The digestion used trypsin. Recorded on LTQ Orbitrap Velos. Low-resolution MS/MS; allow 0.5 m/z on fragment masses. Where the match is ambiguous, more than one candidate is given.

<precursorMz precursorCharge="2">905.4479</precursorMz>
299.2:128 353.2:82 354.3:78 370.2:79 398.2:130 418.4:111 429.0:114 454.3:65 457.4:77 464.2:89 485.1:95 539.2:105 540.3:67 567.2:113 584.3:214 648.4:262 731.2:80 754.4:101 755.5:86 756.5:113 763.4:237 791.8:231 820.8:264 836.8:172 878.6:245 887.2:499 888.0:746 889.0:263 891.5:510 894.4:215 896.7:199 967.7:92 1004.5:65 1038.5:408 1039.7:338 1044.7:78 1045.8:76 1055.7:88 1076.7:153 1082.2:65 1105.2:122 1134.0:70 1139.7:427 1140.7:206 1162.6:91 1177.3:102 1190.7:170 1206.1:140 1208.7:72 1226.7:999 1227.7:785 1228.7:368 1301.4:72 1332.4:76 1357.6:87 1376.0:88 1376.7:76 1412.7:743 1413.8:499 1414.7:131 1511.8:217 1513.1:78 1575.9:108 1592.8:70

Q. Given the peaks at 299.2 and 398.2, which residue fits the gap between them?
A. Gap of 99.0 observed, consistent with residue mass 99.1 for valine (V).

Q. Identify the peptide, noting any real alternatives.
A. LNAVE(+57.02)STFQDTESIAK
How sure: 90%

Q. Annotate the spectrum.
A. 299.2 is b3; 370.2 is a4; 398.2 is b4; 418.4 is y4; 567.2 is b5-NH3; 584.3 is b5; 648.4 is y6; 754.4 is b7-H2O; 756.5 is y13++; 763.4 is y7; 891.5 is y8; 896.7 is precursor-H2O++; 1038.5 is y9; 1039.7 is y9 iso1; 1139.7 is y10; 1140.7 is y10 iso1; 1162.6 is b10; 1208.7 is y11-H2O; 1226.7 is y11; 1227.7 is y11 iso1; 1412.7 is y12; 1413.8 is y12 iso1; 1511.8 is y13; 1592.8 is b14

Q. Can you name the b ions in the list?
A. b3, b4, b5, b10 and b14.

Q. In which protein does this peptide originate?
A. NAD(P)-binding domain-containing protein (POPTR_009G037000, A0A2K1Z293, Populus trichocarpa), residues 153 to 168 (not unique: other genes encoding it, 3).

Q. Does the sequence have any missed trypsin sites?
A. No, none.

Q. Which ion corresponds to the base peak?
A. m/z 1226.7 is assigned as y11, that is, the last 11 residues (STFQDTESIAK), charge 1+.